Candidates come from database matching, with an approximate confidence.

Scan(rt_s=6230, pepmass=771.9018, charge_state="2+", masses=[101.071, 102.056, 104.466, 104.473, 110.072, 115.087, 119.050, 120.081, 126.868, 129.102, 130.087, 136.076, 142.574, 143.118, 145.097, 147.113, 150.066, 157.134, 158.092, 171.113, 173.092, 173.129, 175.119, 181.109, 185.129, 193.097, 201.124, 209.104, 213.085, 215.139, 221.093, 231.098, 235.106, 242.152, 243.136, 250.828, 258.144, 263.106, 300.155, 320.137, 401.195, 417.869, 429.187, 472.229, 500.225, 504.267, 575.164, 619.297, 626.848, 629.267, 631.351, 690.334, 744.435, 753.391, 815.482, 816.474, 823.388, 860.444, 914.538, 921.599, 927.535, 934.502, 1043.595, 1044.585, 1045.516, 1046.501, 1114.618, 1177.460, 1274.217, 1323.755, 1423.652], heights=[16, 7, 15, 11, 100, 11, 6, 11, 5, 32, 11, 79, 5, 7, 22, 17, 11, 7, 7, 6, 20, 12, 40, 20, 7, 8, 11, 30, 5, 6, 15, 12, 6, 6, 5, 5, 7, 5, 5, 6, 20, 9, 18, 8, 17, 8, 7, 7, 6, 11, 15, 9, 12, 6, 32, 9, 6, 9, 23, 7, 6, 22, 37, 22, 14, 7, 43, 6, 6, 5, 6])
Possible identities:
1. GYAHAEVALSAGIQR, probability 0.99
Modifications: none
Monoisotopic mass: 1541.7950 Da
Precursor error: -3.9 ppm
Explained intensity: 61%
Bonds covered: 8 of 14
Organism: Bordetella bronchiseptica
Precursor neutral mass: 1541.789 Da
Order taken from the database: G1-Y2, A3-H4, S10-Q14
Fragment matches: 175.119 [y1], 631.351 [y6], 744.435 [y7], 815.482 [y8], 914.538 [y9], 1043.595 [y10], 1114.618 [y11], 221.093 [b2], 429.187 [b4], 500.225 [b5], 629.267 [b6], 158.092 [y1-NH3], 193.097 [a2], 401.195 [a4], 472.229 [a5], 143.118 [int VA-CO], 157.134 [int AL-CO], 171.113 [int VA], 173.129 [int LS-CO], 181.109 [int AH-CO], 185.129 [int AL], 201.124 [int LS], 209.104 [int AH], 235.106 [int YA], 242.152 [int IQ], 300.155 [int AEV], 101.071 [imm(Q)], 102.056 [imm(E)], 110.072 [imm(H)], 136.076 [imm(Y)]

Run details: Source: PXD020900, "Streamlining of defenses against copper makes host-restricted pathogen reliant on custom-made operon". This one is from Bordetella bronchiseptica. French press lysis; ultracentrifugation into soluble and insoluble fractions; short SDS-PAGE stacking, one gel slice per sample, in-gel trypsin digestion; nanoLC C18 500 mm, 170 min gradient; Q Exactive HCD top-15 DDA. Recorded for this sample: material: cells; medium: Stainer-Scholte medium. For digestion, trypsin was used. Instrument = Q Exactive.